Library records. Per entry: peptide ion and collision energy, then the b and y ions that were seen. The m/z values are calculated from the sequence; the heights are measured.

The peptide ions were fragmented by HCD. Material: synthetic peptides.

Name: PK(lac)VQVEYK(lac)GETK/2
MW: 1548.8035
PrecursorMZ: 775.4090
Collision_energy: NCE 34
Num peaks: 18
147.1128 201 y1
248.1605 235 y2
298.1761 999 b2
377.2031 34 y3
377.2107 34 b6++
397.2445 403 b3
434.2245 313 y4
525.3031 176 b4
624.3715 63 b5
634.3406 204 y5
753.4141 88 b6
797.4039 242 y6
916.4775 41 b7
926.4465 287 y7
1025.5150 315 y8
1153.5735 336 y9
1252.6420 537 y10
1452.7581 101 y11

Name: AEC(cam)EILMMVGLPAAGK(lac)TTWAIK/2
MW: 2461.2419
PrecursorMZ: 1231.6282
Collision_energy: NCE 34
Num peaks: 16
147.1128 131 y1
201.0870 61 b2
260.1969 93 y2
331.2340 127 y3
517.3133 64 y4
618.3610 145 y5
719.4086 188 y6
976.5462 156 y8
1047.5834 118 y9
1051.5730 51 y19++
1215.6732 999 y11
1328.7572 109 y12
1385.7787 513 y13
1484.8472 162 y14
1615.8876 126 y15
1746.9281 55 y16

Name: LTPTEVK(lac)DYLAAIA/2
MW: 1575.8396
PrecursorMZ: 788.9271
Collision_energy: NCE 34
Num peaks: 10
203.1390 825 y2
215.1390 682 b2
616.8241 121 b10++
641.3505 286 b6
736.3876 352 y7
841.4666 184 b7
956.4935 675 b8
1119.5569 999 b9
1232.6409 159 b10
1463.7628 145 y13